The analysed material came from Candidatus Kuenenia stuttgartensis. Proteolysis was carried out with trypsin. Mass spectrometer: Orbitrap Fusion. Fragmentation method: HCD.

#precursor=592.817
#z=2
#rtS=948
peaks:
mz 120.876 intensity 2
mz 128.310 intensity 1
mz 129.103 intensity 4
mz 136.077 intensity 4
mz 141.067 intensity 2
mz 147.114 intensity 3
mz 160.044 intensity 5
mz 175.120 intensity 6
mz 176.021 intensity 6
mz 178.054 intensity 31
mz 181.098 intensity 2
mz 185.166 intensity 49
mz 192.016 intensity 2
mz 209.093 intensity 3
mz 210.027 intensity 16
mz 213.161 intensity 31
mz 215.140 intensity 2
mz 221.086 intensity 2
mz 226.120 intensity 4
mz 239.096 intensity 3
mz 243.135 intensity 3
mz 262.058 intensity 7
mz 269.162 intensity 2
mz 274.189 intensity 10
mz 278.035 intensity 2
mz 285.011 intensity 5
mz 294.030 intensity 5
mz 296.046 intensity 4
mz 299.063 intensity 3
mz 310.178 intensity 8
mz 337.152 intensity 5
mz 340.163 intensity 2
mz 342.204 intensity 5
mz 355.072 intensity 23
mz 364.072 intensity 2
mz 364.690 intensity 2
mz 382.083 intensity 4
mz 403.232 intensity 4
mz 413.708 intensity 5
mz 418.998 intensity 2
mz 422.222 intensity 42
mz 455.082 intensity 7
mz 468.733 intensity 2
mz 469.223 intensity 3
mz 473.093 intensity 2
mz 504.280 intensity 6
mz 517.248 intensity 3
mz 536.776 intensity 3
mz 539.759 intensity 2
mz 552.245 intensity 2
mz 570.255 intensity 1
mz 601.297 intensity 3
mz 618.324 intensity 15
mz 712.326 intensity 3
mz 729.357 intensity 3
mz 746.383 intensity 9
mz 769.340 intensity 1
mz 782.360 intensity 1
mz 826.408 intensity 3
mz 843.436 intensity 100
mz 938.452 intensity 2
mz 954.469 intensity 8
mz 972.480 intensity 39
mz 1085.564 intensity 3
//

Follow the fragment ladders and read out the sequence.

A neutral mass of 1183.619 Da follows from the precursor at m/z 592.817 with charge 2+.

y ladder, read from the C-terminal end, beginning with water plus a proton (19.018):
y1 175.120: +156.102 = R
y2 274.189: +99.069 = V
y3 403.232: +129.043 = E
y4 504.280: +101.048 = T
y5 618.324: +114.044 = N
y6 746.383: +128.059 = Q
y7 843.436: +97.053 = P
y8 972.480: +129.044 = E
y9 1085.564: +113.084 = L/I
Beyond the last y ion, up to the whole peptide (MH+): 99.06 = V

The b series goes from the N-terminus, and its starting value is a proton (1.007):
b2 213.161: +212.154 = a gap (could be L/I + V, in either order)
b3 342.204: +129.043 = E

The sequence assigned to this spectrum is VIEPQNTEVR, and its computed mass is 1183.620 Da. The masses do not tell L from I, so that choice is not read from the ladders.

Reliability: very high
Peak assignments:
y7: 843.436
a2: 185.166
y7^2+: 422.222
y8: 972.480
b2: 213.161
y5: 618.324
y2: 274.189
y6: 746.383
y8-H2O: 954.469
y4: 504.280
y1: 175.120
y7-NH3^2+: 413.708
b3: 342.204
internal PQ: 226.120
y3: 403.232
y5-NH3: 601.297
y6-NH3: 729.357
internal IE: 243.135
y9: 1085.564
y7-NH3: 826.408
internal PQN: 340.163
y6-H2O^2+: 364.690
internal IE-CO: 215.140
internal PQNTE: 570.255